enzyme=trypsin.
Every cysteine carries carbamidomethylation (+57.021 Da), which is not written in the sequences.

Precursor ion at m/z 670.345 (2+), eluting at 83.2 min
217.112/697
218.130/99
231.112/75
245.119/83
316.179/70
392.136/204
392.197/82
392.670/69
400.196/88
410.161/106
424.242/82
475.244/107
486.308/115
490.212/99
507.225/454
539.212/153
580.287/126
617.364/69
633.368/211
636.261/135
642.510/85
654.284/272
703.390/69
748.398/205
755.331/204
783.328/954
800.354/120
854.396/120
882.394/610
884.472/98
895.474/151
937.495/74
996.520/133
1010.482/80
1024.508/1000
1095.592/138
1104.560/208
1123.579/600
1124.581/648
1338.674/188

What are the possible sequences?
KIPFFDFEVPT (confidence 0.99)

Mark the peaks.
392.197 internal PFF | 486.308 b4 | 507.225 internal PFFD | 539.212 internal FDFE | 633.368 b5 | 748.398 b6 | 783.328 internal PFFDFE | 854.396 y7 | 895.474 b7 | 996.520 a8 | 1024.508 b8 | 1123.579 b9 | 1124.581 b9 iso1

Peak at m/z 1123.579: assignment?
mz=1123.579; ion=b9; description=the first 9 residues (KIPFFDFEV), charge 1+

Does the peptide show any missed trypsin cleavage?
The enzyme failed to cut after K1, giving a count of 1.

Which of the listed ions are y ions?
y7.